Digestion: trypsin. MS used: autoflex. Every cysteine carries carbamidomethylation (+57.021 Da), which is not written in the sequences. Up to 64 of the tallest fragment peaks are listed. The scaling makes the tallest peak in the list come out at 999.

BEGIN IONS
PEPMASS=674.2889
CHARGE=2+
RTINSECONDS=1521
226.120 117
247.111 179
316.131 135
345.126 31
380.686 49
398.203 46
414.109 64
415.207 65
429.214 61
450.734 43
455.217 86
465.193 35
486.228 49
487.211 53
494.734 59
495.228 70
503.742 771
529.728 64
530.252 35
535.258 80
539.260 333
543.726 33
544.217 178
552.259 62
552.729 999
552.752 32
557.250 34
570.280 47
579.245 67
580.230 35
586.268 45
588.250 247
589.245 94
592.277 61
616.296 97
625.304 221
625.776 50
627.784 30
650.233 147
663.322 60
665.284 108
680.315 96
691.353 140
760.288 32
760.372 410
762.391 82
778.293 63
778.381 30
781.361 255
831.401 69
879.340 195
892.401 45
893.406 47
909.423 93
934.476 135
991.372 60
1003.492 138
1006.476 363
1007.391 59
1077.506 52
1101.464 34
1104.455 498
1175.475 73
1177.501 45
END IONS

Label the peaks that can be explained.
b3-H2O (226.12), y2 (247.11), y3-H3PO4 (316.13), int TAPQ (398.20), y3 (414.11), y4-H3PO4 (415.21), y8-H3PO4++ (455.22), int QTQH (495.23), y9-H3PO4++ (503.74), y10-H3PO4++ (539.26), y9-H2O++ (543.73), y9-NH3++ (544.22), y5-H3PO4 (552.26), y9++ (552.73), b6 (570.28), y10-H2O++ (579.25), y10++ (588.25), precursor-H3PO4++ (625.30), y5 (650.23), precursor-H2O++ (665.28), y6-H3PO4 (680.32), int PQTQHV (691.35), y6-H2O (760.29), y6 (778.29), y7-H3PO4 (781.36), y7 (879.34), y8-H3PO4 (909.42), b9 (934.48), b10-H3PO4 (1003.49), y9-H3PO4 (1006.48), y8 (1007.39), y10-H3PO4 (1077.51), b10 (1101.46), y9 (1104.46), y10 (1175.48)

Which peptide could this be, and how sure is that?
ATAPQTQHVS(ph)PM (prob. 99%)

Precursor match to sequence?
Since the calculated m/z is 674.2918, the error works out to -4.3 ppm.

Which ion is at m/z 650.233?
The identity of the m/z 650.233 peak is y5: the last 5 residues (HVSPM), charge 1+.

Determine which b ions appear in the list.
b6, b9 and b10.